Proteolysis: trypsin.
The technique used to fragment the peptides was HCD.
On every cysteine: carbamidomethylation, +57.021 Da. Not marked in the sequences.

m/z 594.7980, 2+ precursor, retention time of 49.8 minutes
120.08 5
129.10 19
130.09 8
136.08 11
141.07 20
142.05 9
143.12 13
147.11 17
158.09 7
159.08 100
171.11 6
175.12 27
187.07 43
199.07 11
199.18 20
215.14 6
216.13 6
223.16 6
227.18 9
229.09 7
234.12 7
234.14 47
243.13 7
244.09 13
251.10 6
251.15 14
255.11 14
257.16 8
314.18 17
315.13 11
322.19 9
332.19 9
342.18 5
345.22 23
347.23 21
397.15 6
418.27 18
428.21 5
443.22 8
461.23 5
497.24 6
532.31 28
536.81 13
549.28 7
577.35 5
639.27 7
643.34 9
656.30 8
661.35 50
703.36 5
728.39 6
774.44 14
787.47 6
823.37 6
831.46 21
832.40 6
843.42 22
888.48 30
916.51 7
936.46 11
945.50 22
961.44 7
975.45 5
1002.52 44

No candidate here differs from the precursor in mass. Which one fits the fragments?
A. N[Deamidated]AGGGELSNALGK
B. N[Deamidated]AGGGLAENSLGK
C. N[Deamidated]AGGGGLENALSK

Answer: C (N[Deamidated]AGGGGLENALSK). Matched ions (b and y): 7 for A, 7 for B and 13 for C.

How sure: very strong
Peak annotations: y1-H2O = 129.10 | y1-NH3 = 130.09 | internal GL-CO = 143.12 | y1 = 147.11 | a2 = 159.08 | internal GL = 171.11 | b2 = 187.07 | internal LE-CO = 215.14 | y2-H2O = 216.13 | internal GGGG = 229.09 | y2 = 234.14 | internal LE = 243.13 | b3 = 244.09 | internal ENA = 315.13 | y3 = 347.23 | b6-H2O = 397.15 | y4 = 418.27 | internal LENA = 428.21 | y5 = 532.31 | b8-H2O = 639.27 | y6-H2O = 643.34 | y6 = 661.35 | y7 = 774.44 | y8 = 831.46 | y9 = 888.48 | y10 = 945.50 | y11 = 1002.52